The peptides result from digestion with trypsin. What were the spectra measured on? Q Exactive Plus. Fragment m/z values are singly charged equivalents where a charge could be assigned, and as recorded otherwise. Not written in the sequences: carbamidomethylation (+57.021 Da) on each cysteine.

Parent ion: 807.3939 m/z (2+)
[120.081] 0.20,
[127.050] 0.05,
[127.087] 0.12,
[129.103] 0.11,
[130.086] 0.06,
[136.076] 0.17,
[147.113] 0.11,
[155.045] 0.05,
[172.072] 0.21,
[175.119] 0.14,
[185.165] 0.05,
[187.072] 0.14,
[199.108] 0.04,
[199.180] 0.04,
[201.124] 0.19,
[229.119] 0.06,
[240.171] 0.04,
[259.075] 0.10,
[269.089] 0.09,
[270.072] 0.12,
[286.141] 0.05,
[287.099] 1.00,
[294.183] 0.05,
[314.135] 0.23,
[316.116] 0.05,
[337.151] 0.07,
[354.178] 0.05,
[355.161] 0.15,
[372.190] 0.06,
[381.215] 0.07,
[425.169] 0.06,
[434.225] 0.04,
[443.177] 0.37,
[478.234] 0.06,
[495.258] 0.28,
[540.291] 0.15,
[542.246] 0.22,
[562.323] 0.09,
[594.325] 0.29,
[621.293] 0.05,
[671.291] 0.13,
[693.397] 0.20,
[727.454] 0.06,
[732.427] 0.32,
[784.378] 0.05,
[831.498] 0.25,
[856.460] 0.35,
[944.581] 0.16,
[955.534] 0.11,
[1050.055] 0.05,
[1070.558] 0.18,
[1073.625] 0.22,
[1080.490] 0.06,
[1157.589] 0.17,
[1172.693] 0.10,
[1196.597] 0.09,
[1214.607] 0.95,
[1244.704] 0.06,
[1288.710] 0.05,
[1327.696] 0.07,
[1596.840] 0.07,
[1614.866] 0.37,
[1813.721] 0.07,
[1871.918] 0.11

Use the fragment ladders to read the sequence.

Precursor: m/z 807.3939; charge: 2+; neutral mass: 1612.773 Da.

y series (read from the C-terminus; start 19.018, water plus a proton):
y1 147.113: +128.095 = K
y2 294.183: +147.070 = F
y3 381.215: +87.032 = S
y4 495.258: +114.043 = N
y5 594.325: +99.067 = V
y6 693.397: +99.072 = V
y7 856.460: +163.063 = Y
y8 955.534: +99.074 = V
y9 1070.558: +115.024 = D
y10 1157.589: +87.031 = S
y11 1214.607: +57.018 = G
y12 1327.696: +113.089 = L/I
Going from the last y ion to the whole peptide (MH+): 286.08 = a gap that this step does not resolve

b series, read from the N-terminus, beginning at a proton (1.007):
b2 172.072: +171.065 = perhaps G + N (order unknown)
b3 287.099: +115.027 = D

Together the steps give <171.065>DLGSDVYVVNSFK, with each open stretch written as its mass. L is written for L/I.

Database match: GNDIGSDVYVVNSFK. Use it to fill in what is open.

- GN: calculated 171.064, observed 171.065
The whole peptide comes to 1612.773 Da, against 1612.773 measured.

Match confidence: 99%
Peak labels:
120.081,immonium F
129.103,y1-H2O+
130.086,y1-NH3+
136.076,immonium Y
147.113,y1+
155.045,b2-NH3+
172.072,b2+
201.124,int. DI-CO
229.119,int. DI
269.089,b3-H2O+
270.072,b3-NH3+
286.141,int. DIG
287.099,b3+
294.183,y2+
381.215,y3+
478.234,y4-NH3+
495.258,y4+
594.325,y5+
693.397,y6+
856.460,y7+
955.534,y8+
1070.558,y9+
1157.589,y10+
1196.597,y11-H2O+
1214.607,y11+
1327.696,y12+